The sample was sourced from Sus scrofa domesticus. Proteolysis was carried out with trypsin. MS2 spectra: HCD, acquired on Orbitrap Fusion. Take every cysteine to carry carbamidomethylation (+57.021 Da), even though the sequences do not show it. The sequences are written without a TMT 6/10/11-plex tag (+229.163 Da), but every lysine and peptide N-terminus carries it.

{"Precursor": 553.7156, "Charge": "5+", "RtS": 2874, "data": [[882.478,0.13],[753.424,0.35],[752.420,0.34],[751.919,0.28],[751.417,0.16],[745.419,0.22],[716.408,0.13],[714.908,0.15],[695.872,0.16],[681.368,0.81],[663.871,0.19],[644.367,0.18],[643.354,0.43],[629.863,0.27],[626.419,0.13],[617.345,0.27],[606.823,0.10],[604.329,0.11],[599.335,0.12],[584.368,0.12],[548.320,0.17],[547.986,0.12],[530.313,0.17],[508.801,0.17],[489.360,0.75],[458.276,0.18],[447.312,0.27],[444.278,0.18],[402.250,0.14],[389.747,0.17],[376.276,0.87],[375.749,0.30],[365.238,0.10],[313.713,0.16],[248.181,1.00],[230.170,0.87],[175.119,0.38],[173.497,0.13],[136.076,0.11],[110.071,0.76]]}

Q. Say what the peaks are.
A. 110.071 imm(H) | 230.170 tag ion | 313.713 y3^2 | 376.276 y1 | 489.360 y2 | 530.313 b3 | 599.335 b4-18 | 617.345 b4 | 626.419 y3 | 643.354 b13^3 | 681.368 b14^3 | 714.908 b9^2 | 716.408 b5

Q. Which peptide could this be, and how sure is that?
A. ATQSVPKEEIRDDNPHLK
Match confidence: very high
Lower-ranked matches: none

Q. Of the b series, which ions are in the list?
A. b3, b4, b5, b9, b13 and b14.

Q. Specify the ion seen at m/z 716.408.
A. The ion observed at m/z 716.408 is b5. It represents the first 5 residues (ATQSV), charge 1+.